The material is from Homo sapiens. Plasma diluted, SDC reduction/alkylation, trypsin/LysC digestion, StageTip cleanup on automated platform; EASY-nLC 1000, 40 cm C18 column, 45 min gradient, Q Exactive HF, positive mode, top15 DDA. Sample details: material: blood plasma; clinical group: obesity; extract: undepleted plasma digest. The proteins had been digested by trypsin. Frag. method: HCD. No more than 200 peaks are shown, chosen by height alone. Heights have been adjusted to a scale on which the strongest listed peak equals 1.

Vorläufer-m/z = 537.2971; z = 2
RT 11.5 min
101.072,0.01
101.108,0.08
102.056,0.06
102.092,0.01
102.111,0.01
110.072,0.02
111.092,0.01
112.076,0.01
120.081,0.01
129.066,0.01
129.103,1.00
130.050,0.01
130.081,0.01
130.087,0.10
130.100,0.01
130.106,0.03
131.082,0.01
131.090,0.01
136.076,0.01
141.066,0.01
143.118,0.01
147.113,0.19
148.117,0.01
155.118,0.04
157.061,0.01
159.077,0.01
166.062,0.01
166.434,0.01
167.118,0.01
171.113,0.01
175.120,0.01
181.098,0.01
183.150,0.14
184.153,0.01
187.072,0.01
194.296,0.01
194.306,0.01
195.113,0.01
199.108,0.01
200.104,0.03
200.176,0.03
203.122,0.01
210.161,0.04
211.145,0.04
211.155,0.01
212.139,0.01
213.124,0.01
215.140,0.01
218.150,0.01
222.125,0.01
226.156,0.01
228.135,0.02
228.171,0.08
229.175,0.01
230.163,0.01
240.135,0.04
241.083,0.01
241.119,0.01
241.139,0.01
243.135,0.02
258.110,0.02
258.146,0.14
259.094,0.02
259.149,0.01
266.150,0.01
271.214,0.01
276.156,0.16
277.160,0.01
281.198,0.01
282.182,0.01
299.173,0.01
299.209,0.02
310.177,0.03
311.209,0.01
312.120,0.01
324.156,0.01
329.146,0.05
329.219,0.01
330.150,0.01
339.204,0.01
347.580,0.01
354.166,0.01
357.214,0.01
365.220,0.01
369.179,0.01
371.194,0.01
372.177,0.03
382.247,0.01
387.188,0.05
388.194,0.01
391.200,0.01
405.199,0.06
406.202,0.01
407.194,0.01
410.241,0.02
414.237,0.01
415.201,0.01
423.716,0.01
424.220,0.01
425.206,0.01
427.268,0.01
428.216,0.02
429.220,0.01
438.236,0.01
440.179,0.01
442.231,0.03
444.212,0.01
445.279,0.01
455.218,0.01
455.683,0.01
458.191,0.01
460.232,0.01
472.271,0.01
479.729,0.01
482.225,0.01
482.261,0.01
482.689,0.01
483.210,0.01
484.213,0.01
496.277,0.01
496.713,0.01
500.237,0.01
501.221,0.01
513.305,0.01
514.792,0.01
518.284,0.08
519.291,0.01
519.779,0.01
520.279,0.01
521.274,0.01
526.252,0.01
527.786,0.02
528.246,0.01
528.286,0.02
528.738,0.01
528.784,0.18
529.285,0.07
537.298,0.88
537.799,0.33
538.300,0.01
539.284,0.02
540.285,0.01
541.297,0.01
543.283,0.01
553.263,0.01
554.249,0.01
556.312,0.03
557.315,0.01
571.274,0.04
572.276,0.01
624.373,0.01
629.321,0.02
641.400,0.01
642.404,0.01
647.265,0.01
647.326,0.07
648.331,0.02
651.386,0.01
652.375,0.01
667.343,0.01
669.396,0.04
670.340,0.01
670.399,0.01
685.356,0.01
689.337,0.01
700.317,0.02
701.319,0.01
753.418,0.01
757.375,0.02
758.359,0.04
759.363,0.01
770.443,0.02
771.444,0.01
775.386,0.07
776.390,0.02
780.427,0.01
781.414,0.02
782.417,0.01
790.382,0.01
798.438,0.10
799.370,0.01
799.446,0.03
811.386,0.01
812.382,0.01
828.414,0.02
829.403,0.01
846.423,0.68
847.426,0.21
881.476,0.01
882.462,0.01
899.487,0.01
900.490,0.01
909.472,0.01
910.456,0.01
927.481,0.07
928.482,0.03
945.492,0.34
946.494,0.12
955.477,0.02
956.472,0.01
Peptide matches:
#1 KVAQELEEK	99%
Elemental formula: C46H80N12O17 | Calculated monoisotopic mass: 1072.5764 Da | Bonds covered: 8 of 8 | Source protein: Apolipoprotein L1 (APOL1, O14791) | Position in protein: 373-381 | Protein's organism: Homo sapiens | Precursor neutral mass: 1072.580 Da | Order not fixed by the main ion series: none
Peak labels:
101.07 Imm-Q
101.11 a1
102.06 Imm-E
102.11 a1 M+1
129.10 y1-H2O
130.09 y1-NH3
143.12 int(VA-CO)
147.11 y1
148.12 y1 M+1
171.11 int(VA)
200.10 int(AQ)
200.18 a2
210.16 b2-H2O
211.15 b2-NH3
215.14 int(EL-CO)
228.17 b2
229.18 b2 M+1
241.08 int(EE-H2O)
243.14 int(EL)
258.11 int(QE)
258.15 y2-H2O
259.09 int(EE)
259.15 y2-H2O M+1
271.21 a3
276.16 y2
277.16 y2 M+1
281.20 b3-H2O
282.18 b3-NH3
299.17 int(VAQ)
299.21 b3
329.15 int(AQE)
330.15 int(AQE) M+1
354.17 int(ELE-H2O)
371.19 int(QEL)
372.18 int(ELE)
387.19 y3-H2O
388.19 y3-H2O M+1
405.20 y3
406.20 y3 M+1
410.24 b4-NH3
415.20 y7-NH3++
423.72 y7++
427.27 b4
428.22 int(VAQE)
429.22 int(VAQE) M+1
442.23 int(AQEL)
500.24 int(QELE)
501.22 int(ELEE)
518.28 y4
519.29 y4 M+1
528.29 prec-H2O++
528.78 prec-NH3++
529.29 prec-NH3++ M+1
537.30 prec++
537.80 prec++ M+1
538.30 prec++ M+2
539.28 b5-NH3
540.29 b5-NH3 M+1
556.31 b5
557.32 b5 M+1
629.32 y5-H2O
641.40 a6
642.40 a6 M+1
647.33 y5
648.33 y5 M+1
651.39 b6-H2O
652.38 b6-NH3
669.40 b6
670.40 b6 M+1
757.38 y6-H2O
758.36 y6-NH3
759.36 y6-NH3 M+1
770.44 a7
771.44 a7 M+1
775.39 y6
776.39 y6 M+1
780.43 b7-H2O
781.41 b7-NH3
782.42 b7-NH3 M+1
798.44 b7
799.45 b7 M+1
828.41 y7-H2O
829.40 y7-NH3
846.42 y7
847.43 y7 M+1
899.49 a8
900.49 a8 M+1
909.47 b8-H2O
910.46 b8-NH3
927.48 b8
928.48 b8 M+1
945.49 y8
946.49 y8 M+1